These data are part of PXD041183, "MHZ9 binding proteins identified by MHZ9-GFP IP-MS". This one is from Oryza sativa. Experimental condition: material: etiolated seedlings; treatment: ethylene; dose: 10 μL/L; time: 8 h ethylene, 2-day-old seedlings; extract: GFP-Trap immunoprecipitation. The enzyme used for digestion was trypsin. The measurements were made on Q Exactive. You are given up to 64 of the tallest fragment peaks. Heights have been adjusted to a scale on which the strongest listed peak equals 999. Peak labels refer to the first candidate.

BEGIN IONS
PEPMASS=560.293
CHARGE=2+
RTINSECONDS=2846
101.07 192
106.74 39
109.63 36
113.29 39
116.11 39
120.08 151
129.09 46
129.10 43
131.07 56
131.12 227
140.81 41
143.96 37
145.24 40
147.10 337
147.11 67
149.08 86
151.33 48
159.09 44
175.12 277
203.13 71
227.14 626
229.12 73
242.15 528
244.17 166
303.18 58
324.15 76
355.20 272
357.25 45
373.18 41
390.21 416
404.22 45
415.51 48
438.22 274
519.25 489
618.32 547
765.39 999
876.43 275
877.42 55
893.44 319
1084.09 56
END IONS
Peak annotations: y1 +R = 175.12, y2 +Q = 303.18, y3 +S = 390.21, y4 +E = 519.25, y5 +V = 618.32, y6 +F = 765.39, y7 +Q = 893.44, b2 +[+42.0106]-AL = 227.14, b3 +Q = 355.20, y3-NH3 = 373.18, y7-NH3 = 876.43, y7-H2O++ = 438.22, VE internal = 229.12, LQ internal = 242.15, immonium Q = 101.07, immonium F = 120.08
Best match: [+42.0106]-ALQFVESQR
Reliability: 99%
Competing matches: none in contention
Modified residues: acetylation on the N-terminus
Chemical formula: C49H78N14O16
Monoisotopic mass: 1118.5720 Da
Bond coverage: 7 of 8
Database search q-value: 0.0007
Precursor neutral mass: 1118.571 Da